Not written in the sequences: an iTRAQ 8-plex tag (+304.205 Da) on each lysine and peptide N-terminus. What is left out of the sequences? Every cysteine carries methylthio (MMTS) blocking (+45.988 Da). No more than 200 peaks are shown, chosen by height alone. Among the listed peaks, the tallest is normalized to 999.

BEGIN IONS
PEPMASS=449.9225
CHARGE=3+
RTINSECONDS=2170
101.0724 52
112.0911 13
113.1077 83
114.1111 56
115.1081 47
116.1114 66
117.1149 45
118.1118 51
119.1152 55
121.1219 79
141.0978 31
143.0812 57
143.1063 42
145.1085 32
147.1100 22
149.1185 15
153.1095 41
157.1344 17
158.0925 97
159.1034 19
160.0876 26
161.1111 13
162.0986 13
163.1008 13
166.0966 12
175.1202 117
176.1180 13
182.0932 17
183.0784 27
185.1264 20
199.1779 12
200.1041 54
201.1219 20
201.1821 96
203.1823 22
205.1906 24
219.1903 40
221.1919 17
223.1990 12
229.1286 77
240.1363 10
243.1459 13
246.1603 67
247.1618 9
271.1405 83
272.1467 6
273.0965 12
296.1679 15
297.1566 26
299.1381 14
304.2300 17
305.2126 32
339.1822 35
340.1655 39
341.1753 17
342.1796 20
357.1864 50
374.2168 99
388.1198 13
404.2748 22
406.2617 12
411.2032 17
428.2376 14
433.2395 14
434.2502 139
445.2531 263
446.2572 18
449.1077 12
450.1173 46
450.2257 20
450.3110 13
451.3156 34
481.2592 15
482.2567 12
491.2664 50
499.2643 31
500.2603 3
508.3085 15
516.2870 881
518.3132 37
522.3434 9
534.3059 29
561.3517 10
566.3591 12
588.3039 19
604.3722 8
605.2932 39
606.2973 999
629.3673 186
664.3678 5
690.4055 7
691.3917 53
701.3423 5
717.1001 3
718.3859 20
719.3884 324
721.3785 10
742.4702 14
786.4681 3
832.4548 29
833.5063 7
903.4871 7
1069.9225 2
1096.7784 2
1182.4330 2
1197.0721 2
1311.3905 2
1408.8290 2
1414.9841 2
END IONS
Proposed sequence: EGDLIAAQAR - firm, 99%
Modified residues: only the fixed ones
Chemical formula: C50[13C]7H98N17[15N]O19
Bonds covered: 8 of 9
Peak labels:
- b3, 606.2973
- y5, 516.2870
- b4, 719.3884
- y4, 445.2531
- y6, 629.3673
- b1, 434.2502
- y1, 175.1202
- y3, 374.2168
- y1-NH3, 158.0925
- reporter, 113.1077
- int AAQ, 271.1405
- reporter, 121.1219
- y2-NH3, 229.1286
- y2, 246.1603
- reporter, 116.1114
- int AA, 143.0812
- reporter, 114.1111
- reporter, 119.1152
- int AQ, 200.1041
- a4, 691.3917
- immonium Q, 101.0724
- reporter, 118.1118
- y3-NH3, 357.1864
- reporter, 115.1081
- reporter, 117.1149
- tag ion, 305.2126
- y5-NH3, 499.2643
- int AAQA, 342.1796
- b3-H2O, 588.3039
- y4 isotope, 446.2572
- y7, 742.4702
- a1, 406.2617
- y2 isotope, 247.1618
- int AAQ isotope, 272.1467

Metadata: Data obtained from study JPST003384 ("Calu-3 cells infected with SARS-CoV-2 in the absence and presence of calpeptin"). This sample is of Homo sapiens origin. Sample details: strain: Calu-3; material: cells. Digested with trypsin. The mass spectrometer used for acquisition was TripleTOF 5600.